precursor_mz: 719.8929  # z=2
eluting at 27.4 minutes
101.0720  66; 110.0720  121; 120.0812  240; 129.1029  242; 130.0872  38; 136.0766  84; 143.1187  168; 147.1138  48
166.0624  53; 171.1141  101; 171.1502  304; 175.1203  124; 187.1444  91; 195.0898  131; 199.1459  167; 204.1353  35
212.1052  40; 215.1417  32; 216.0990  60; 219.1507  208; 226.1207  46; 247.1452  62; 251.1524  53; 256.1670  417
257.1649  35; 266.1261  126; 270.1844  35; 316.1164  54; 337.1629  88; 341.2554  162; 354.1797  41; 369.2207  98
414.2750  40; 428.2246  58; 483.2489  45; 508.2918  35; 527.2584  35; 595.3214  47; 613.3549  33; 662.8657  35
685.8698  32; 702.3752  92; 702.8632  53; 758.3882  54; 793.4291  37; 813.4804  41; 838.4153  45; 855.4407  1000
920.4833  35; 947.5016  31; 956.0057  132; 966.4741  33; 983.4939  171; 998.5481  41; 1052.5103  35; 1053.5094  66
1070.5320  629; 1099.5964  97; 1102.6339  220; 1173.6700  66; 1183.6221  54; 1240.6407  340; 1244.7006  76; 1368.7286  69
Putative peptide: VVGISQPYSAYVR
Estimated probability: 0.99
Mods: none; Monoisotopic mass: 1437.7616 Da; Explained intensity: 57%; Bond coverage: 9 of 12; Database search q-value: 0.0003; From protein: Peptide ABC transporter permease (C3Y92_01705, A0A4P6HG46)
Assignments:
  101.07 Imm-Q
  136.08 Imm-Y
  143.12 internal GI-CO
  171.11 internal GI
  171.15 a2
  175.12 y1
  199.15 b2
  216.10 internal SQ
  226.12 internal QP
  256.17 b3
  257.16 y2-NH3
  270.18 internal VGI
  428.22 y7(2+)
  483.25 y8-H2O(2+)
  508.29 y4
  527.26 y9-NH3(2+)
  595.32 y5
  758.39 y6
  838.42 y7-NH3
  855.44 y7
  966.47 y8-NH3
  983.49 y8
  1053.51 y9-NH3
  1070.53 y9
  1183.62 y10
  1240.64 y11

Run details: Conditions of this sample: material: cells; genotype: wild type; treatment: electron donor: methanol; dose: 20 mM; medium: sulfate basal medium with cobalt and vitamin B12; time: mid-exponential phase. Digestion was done with trypsin. Precursors were fragmented using HCD; instrument: Orbitrap Exploris 480.